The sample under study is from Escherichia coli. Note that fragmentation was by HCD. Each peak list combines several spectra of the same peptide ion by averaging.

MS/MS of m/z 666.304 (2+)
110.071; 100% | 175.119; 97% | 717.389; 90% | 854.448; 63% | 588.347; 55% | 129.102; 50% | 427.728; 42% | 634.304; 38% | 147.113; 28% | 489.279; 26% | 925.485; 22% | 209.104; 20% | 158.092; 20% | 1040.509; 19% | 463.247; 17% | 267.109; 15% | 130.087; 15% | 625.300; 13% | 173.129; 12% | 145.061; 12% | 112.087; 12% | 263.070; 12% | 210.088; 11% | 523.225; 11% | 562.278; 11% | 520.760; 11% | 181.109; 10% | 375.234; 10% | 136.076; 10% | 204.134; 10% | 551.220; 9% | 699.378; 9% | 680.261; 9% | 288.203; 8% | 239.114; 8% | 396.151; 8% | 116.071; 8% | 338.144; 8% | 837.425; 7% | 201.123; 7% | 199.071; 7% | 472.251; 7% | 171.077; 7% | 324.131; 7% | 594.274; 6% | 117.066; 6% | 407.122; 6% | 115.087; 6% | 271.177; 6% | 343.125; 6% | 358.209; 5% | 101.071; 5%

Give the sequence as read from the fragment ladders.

In neutral form, the 2+ precursor at m/z 666.304 has a mass of 1330.593 Da.

With water plus a proton (19.018) as the starting point, the y ladder from the C-terminus reads:
y1 175.119: +156.101 = R
y2 288.203: +113.084 = L/I
y3 375.234: +87.031 = S
y4 489.279: +114.045 = N
y5 588.347: +99.068 = V
y6 717.389: +129.042 = E
y7 854.448: +137.059 = H
y8 925.485: +71.037 = A
y9 1040.509: +115.024 = D
Delta mass, final y ion to intact peptide (MH+): 291.09 = an unread stretch

Beginning at a proton (1.007), read the b ions from the N-terminus:
b2 145.061: +144.054 = a gap (could be G + S, in either order)
b4 407.122: +262.061 = a gap (could be D + M(+15.99), or M + M, in either order)

Across the two ladders, b 145.061 to the complement of y 1040.509: 147.04 = M(+15.99)

Sequence with mass gaps: [gap 144.054]M(+15.99)DAHEVNSLR. I and L are not distinguished.

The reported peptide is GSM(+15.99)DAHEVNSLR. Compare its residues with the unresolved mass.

144.054 = GS (calculated 144.053)
Calculated mass 1330.594 Da; observed 1330.593 Da.

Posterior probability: 0.99
Explained peaks:
110.07,imm H
112.09,imm R-NH3
117.07,a2+
145.06,b2+
158.09,y1-NH3+
173.13,int SL-CO
175.12,y1+
181.11,int AH-CO
201.12,int SL
209.10,int AH
239.11,int HE-CO
263.07,int M(+15.99)D
267.11,int HE
271.18,y2-NH3+
288.20,y2+
324.13,int DAH
338.14,int AHE
343.13,b4-CH4SO+
358.21,y3-NH3+
375.23,y3+
407.12,b4+
427.73,y7++
463.25,y8++
472.25,y4-NH3+
489.28,y4+
520.76,y9++
551.22,b6-CH4SO+
562.28,y10-CH4SO++
588.35,y5+
594.27,y10++
634.30,precursor-CH4SO++
680.26,b7-CH4SO+
699.38,y6-H2O+
717.39,y6+
837.43,y7-NH3+
854.45,y7+
925.49,y8+
1040.51,y9+